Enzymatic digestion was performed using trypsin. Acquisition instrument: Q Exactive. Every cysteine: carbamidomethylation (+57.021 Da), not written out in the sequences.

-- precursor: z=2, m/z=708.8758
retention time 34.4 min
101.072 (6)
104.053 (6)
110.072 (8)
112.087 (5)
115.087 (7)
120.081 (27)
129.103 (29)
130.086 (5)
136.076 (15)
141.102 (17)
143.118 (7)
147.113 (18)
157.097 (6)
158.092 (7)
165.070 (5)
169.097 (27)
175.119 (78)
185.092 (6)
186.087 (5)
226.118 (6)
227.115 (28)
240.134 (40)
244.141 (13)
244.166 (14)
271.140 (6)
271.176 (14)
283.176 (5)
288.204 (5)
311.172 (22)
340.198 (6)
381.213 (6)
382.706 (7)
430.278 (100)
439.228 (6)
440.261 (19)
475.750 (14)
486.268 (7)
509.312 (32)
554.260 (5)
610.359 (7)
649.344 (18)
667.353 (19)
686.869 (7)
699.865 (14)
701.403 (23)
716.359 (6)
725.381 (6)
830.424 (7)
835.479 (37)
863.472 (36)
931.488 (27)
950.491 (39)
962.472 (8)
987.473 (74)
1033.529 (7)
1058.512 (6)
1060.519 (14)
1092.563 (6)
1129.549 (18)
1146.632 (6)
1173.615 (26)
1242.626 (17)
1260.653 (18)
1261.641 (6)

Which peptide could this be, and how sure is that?
SRLETEGVDAALR (99%)

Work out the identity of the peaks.
112.087  imm. R-NH3
129.103  internal GV-CO
157.097  internal GV
158.092  y(1)-NH3
175.119  y(1)
227.115  b(2)-NH3
244.141  b(2)
271.176  y(2)-NH3
288.204  y(2)
340.198  b(3)-NH3
430.278  y(4)
486.268  b(4)
699.865  precursor-H2O^2+
716.359  b(6)
931.488  y(9)
987.473  b(9)
1058.512  b(10)
1060.519  y(10)
1129.549  b(11)
1173.615  y(11)
1242.626  b(12)
Probable second peptide in the scan: ASRPAPSPVPAAAPQDTPPAPK, charge 3, m/z 708.38; its peaks: y(1) 147.113, y(2) 244.166, y(5) 509.312, y(6) 610.359, b(7) 667.353, y(7) 725.381, b(9) 863.472, y(9) 950.491, y(11) 1092.563, y(13) 1260.653